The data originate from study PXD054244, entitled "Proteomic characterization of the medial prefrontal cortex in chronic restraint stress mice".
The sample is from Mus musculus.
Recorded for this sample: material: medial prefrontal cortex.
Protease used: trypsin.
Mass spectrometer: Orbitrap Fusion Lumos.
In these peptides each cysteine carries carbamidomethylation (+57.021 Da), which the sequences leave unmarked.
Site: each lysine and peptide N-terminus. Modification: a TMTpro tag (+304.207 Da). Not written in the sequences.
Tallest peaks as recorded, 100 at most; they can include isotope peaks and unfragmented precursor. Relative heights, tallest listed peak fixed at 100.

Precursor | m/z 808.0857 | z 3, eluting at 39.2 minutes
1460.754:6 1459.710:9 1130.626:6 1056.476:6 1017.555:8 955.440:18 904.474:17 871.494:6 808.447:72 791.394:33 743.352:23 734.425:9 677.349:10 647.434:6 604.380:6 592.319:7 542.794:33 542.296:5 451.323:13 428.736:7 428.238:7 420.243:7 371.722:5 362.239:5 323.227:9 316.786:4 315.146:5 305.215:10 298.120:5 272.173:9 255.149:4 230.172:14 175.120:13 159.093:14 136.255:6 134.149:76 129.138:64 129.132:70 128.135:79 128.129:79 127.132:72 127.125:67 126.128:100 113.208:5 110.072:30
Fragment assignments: 175.120 is y1 +R | 272.173 is y2 +P | 743.352 is y6 | 955.440 is y8 +PD | 1056.476 is y9 +T | 420.243 is b1 +D | 677.349 is b3 +EQ | 791.394 is b4 +N | 904.474 is b5 +L | 1017.555 is b6 +L | 1130.626 is b7 +L | 734.425 is b10++ +VHT | 255.149 is y2-NH3 | 110.072 is imm H | 305.215 is whole tag | 126.128 is reporter | 127.125 is reporter | 127.132 is reporter | 128.129 is reporter | 128.135 is reporter | 129.132 is reporter | 129.138 is reporter | 134.149 is reporter
Shortlist:
1. DEQNLLLVHTPDMPENPR 99%
Precursor error: +2.9 ppm; Matched intensity: 76%; Bonds covered: 11 of 17; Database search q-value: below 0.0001; Measured neutral mass: 2421.235 Da; Order not fixed by the main ion series: E2-Q3, V8-H9, P11-D12, M13-N16